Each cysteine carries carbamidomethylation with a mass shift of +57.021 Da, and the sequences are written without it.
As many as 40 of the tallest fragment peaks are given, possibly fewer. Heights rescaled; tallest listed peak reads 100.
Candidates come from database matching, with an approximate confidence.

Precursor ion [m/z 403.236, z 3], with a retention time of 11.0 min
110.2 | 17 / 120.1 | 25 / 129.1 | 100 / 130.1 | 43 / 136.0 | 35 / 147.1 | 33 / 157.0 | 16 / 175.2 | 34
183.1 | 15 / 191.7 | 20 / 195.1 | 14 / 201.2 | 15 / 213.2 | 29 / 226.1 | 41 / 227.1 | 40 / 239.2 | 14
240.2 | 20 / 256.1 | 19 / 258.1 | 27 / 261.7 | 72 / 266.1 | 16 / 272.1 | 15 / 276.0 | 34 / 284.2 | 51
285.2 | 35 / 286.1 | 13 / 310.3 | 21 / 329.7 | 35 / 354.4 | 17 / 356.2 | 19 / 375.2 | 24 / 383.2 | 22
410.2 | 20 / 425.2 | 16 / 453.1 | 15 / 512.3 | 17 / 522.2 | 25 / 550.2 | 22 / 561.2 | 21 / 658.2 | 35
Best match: RKPPAPWVEK
Est. probability: 0.99
Modified residues: none | Elemental formula: C57H90N16O13 | Theoretical neutral mass: 1206.6873 Da | Share of listed intensity explained: 34% | Protein: Replication factor C subunit 2 (Rfc37, Q9VX15) | Taxon: Drosophila melanogaster | Measured neutral mass: 1206.686 Da
Ions assigned:
ion	m/z
y1	147.1
y3	375.2
y4	561.2
y5	658.2
y5^2	329.7
b3^2	191.7
b4^2	240.2
b5	550.2
a1 or y1-18	129.1
y2 or b5^2	276.0
b9-18^2 or a5	522.2

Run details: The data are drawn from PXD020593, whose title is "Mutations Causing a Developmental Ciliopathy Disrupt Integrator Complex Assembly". Species in the dataset: Drosophila melanogaster and Homo sapiens. Experimental condition: strain: S2. Digestion of the proteins employed trypsin. MS instrument: Orbitrap Fusion. Fragment tolerance: 0.5 m/z.